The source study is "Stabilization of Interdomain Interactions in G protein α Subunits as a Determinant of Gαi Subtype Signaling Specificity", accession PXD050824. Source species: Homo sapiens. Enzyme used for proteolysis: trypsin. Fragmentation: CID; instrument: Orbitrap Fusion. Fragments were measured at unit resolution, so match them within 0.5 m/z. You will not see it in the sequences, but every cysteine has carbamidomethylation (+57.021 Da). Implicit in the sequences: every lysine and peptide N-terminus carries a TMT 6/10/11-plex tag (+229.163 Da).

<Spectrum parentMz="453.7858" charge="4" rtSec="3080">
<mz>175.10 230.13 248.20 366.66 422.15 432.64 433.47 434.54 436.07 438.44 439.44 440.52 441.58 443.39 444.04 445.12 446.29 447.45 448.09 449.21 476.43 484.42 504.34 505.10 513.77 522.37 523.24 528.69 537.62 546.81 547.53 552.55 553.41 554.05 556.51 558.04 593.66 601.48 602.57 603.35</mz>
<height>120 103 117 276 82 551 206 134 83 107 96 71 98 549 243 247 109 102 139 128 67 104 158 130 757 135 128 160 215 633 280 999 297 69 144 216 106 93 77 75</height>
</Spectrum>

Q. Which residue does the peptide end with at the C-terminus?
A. Arginine, written R.

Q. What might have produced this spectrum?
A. RPGSAATTKPIVR
How sure: 95%

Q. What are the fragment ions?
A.
175.10 → y1
436.07 → b7++
476.43 → y12+++
484.42 → y4
513.77 → b11+++
522.37 → y7++ or b3-H2O
546.81 → b12+++
558.04 → y8++
593.66 → y9++

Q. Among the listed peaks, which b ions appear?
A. b7, b11 and b12.

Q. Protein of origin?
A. Centrosomal protein of 131 kDa (CEP131, Q9UPN4), residues 32 to 44.